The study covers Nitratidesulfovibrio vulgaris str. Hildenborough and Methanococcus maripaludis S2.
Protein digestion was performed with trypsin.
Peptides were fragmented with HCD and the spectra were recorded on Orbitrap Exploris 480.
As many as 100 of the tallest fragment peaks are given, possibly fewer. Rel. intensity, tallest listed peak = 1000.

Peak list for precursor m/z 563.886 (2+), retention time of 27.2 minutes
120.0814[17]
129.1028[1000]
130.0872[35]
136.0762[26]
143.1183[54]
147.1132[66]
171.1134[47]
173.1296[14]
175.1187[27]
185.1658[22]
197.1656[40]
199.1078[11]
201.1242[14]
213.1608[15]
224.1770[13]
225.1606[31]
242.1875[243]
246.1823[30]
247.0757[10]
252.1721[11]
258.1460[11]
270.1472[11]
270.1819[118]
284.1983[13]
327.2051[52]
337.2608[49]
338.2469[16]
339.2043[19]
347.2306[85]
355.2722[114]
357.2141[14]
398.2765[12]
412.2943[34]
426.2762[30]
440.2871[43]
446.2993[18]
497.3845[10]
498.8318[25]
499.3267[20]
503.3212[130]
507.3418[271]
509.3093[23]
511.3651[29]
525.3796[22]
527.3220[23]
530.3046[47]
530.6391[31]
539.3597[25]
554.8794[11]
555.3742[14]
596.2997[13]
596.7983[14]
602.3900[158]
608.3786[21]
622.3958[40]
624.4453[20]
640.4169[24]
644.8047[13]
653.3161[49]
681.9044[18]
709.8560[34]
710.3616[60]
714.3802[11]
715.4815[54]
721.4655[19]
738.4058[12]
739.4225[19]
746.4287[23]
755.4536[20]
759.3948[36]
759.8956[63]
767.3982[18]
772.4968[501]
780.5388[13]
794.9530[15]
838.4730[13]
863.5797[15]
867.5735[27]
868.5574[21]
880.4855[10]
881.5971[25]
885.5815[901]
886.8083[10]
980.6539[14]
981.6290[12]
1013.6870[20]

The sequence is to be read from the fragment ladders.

Precursor: m/z 563.886; charge: 2+; neutral mass: 1125.757 Da.

For the y series, read from the C-terminus and start from water plus a proton (19.018):
y1 147.1132: +128.0954 = K
y2 246.1823: +99.0691 = V
y3 347.2306: +101.0483 = T
y4 446.2993: +99.0687 = V
y5 503.3212: +57.0219 = G
y6 602.3900: +99.0688 = V
y7 715.4815: +113.0915 = L/I
y8 772.4968: +57.0153 = G
y9 885.5815: +113.0847 = L/I
Last y -> MH+ (whole peptide): 241.18 = a gap, perhaps K + L/I

Reading from the N-terminal end, the b series starts at a proton (1.007):
b2 242.1875: +241.1802 = a gap, perhaps K + L/I
b3 355.2722: +113.0847 = L/I
b4 412.2943: +57.0221 = G
b5 525.3796: +113.0853 = L/I
b6 624.4453: +99.0657 = V
b(n) 780.5388: +156.0935 = a gap, perhaps R, or G + V
b(n) 980.6539: +200.1151 = a gap, perhaps L/I + S, or T + V
Between the last b ion and the whole peptide (MH+ - H2O): 128.10 = K

What the steps support is <241.1802>LGLVGVTVK; they leave the rest open. L stands for leucine or isoleucine, which have the same mass.

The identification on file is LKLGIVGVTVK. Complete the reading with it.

LK weighs 241.179, for the gap of 241.1802.
Peptide mass: 1125.749 Da (calculated).

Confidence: near certain, 99%
Identified fragments: y1-H2O = 129.1028, y1-NH3 = 130.0872, int(LG-CO) = 143.1183, y1 = 147.1132, int(LG) = 171.1134, int(VT-CO) = 173.1296, int(IV-CO) = 185.1658, int(VT) = 201.1242, int(IV) = 213.1608, b2-H2O = 224.1770, b2-NH3 = 225.1606, b2 = 242.1875, y2 = 246.1823, int(GVT) = 258.1460, int(GIV) = 270.1819, int(LGI) = 284.1983, int(GIVG) = 327.2051, b3-H2O = 337.2608, b3-NH3 = 338.2469, y3 = 347.2306, b3 = 355.2722, int(VGVT) = 357.2141, b4 = 412.2943, y4 = 446.2993, a5 = 497.3845, y10-NH3^2 = 498.8318, y5 = 503.3212, y10^2 = 507.3418, b5 = 525.3796, prec-H2O^2 = 554.8794, prec-NH3^2 = 555.3742, y6 = 602.3900, b6 = 624.4453, y7 = 715.4815, y8 = 772.4968, b8 = 780.5388, b9-H2O = 863.5797, y9-H2O = 867.5735, y9-NH3 = 868.5574, y9 = 885.5815, b10 = 980.6539